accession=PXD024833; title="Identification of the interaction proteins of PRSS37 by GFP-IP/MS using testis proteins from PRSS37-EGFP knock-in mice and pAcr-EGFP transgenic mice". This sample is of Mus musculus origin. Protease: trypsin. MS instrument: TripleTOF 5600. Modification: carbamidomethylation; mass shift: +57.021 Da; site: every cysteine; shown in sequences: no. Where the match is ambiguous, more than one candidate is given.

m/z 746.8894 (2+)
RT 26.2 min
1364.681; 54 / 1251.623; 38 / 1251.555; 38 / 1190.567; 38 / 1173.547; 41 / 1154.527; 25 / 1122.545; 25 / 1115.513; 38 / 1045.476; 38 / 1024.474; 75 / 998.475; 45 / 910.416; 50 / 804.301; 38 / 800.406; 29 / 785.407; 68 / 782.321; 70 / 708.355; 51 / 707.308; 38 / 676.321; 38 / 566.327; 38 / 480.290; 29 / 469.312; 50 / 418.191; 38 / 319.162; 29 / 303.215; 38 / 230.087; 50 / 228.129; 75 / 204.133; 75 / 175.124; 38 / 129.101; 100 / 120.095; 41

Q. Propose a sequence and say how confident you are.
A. KININSDNYQVGK
P(correct): 99%

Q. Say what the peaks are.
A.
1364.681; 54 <y12> / 1251.623; 38 <?> / 1251.555; 38 <?> / 1190.567; 38 <b10> / 1173.547; 41 <b10-NH3> / 1154.527; 25 <?> / 1122.545; 25 <?> / 1115.513; 38 <?> / 1045.476; 38 <b9-NH3> / 1024.474; 75 <y9> / 998.475; 45 <?> / 910.416; 50 <y8> / 804.301; 38 <?> / 800.406; 29 <?> / 785.407; 68 <b7> / 782.321; 70 <?> / 708.355; 51 <y6> / 707.308; 38 <?> / 676.321; 38 <?> / 566.327; 38 <b5-NH3> / 480.290; 29 <?> / 469.312; 50 <b4> / 418.191; 38 <?> / 319.162; 29 <?> / 303.215; 38 <?> / 230.087; 50 <?> / 228.129; 75 <?> / 204.133; 75 <y2> / 175.124; 38 <?> / 129.101; 100 <y1-H2O> / 120.095; 41 <?>

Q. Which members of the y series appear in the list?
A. y2, y6, y8, y9 and y12.